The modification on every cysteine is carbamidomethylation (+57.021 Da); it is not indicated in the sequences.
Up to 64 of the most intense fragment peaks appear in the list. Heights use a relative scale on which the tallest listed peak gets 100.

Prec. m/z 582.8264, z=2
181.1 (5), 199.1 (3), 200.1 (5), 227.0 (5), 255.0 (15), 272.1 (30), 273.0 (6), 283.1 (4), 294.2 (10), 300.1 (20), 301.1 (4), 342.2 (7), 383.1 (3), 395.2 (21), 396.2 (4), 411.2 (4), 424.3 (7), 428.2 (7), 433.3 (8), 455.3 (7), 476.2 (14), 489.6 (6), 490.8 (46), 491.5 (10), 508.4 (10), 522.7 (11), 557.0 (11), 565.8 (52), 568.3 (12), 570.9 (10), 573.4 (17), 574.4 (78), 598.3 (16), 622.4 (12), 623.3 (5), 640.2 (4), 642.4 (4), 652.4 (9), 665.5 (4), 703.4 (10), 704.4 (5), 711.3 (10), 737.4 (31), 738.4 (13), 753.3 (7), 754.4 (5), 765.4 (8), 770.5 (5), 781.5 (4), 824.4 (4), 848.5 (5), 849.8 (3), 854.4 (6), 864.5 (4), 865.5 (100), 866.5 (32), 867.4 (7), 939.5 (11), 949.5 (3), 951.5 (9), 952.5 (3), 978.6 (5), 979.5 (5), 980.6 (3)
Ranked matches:
1) WLQDNLTLR[Label:13C(6)] (very strong, 99%)
Formula: C46[13C]6H83N15O15 | Calculated mass: 1163.6394 Da | Mass error: -1.0 ppm | Intensity explained: 42% | Bonds covered: 8 of 8 | Protein match: DNA repair protein RAD50 (RAD50, Q92878) | Residues: 1017-1025 | Taxon: Homo sapiens | Neutral mass: 1163.638 Da | Residues the ladder does not order: none
Assigned peaks: 181.1 [y1], 272.1 [a2], 294.2 [y2], 300.1 [b2], 395.2 [y3], 396.2 [y3 13C], 411.2 [b3-NH3], 428.2 [b3], 433.3 [y7++], 508.4 [y4], 622.4 [y5], 623.3 [y5 13C], 640.2 [b5-NH3], 737.4 [y6], 738.4 [y6 13C], 753.3 [b6-NH3], 848.5 [y7-NH3], 854.4 [b7-NH3], 865.5 [y7], 866.5 [y7 13C], 978.6 [y8]

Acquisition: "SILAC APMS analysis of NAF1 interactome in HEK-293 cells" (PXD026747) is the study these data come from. Material from Homo sapiens was analysed. Conditions of this sample: strain: Flp-In T-REx 293; material: cells; time: 3 h induction. The protease here was trypsin. The mass spectrometer was LTQ Orbitrap Elite. Low-resolution MS/MS; allow 0.5 m/z on fragment masses.